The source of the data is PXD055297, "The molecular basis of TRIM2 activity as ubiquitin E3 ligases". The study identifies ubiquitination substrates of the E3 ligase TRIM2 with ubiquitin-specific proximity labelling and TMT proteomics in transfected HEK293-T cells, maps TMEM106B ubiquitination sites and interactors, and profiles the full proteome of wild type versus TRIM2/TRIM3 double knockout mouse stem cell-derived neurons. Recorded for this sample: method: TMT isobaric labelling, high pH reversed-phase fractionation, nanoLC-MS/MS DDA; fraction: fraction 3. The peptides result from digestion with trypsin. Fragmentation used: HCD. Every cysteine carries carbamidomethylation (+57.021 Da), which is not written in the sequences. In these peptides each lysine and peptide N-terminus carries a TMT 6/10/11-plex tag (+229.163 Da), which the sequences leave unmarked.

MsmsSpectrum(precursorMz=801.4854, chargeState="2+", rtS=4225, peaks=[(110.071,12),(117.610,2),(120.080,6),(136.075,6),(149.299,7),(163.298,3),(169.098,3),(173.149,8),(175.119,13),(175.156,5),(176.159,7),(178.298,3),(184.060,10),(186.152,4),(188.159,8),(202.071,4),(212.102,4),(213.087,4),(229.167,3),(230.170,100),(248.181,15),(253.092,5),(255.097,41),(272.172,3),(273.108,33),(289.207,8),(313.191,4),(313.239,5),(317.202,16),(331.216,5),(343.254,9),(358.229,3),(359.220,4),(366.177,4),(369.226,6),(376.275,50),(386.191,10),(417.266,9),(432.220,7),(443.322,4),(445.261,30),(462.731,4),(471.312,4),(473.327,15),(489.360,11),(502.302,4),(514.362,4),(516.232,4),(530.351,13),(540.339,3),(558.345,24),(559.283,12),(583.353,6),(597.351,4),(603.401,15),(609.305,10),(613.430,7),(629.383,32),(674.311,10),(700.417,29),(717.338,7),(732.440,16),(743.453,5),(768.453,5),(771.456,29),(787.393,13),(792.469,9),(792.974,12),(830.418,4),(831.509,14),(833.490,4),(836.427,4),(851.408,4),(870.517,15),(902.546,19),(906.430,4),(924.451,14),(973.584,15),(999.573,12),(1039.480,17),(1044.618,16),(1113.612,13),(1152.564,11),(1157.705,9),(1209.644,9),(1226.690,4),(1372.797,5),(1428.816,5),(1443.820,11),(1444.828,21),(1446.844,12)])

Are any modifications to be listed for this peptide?
None to report.

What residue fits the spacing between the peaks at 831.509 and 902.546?
The observed gap, 71.037, agrees with the residue mass of alanine (A), 71.037.

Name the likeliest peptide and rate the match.
SQLAAAVENLK [almost certain]

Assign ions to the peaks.
ion	m/z
cleaved tag	230.17
y1	376.28
b4	629.38
b2	445.26
b6	771.46
b5	700.42
b3	558.35
y6	902.55
y4	732.44
b1	317.20
y8	1044.62
y3	603.40
b7	870.52
y7	973.58
y5	831.51
a3	530.35
b9	1113.61
b8	999.57
prec-NH3^2	792.97
y2	489.36
prec-H2O^2	792.47
a2	417.27
b10-NH3	1209.64
y9	1157.71
a1	289.21
b10	1226.69
b3-H2O	540.34

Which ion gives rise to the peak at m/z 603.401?
m/z 603.401 represents y3, namely the last 3 residues (NLK), charge 1+.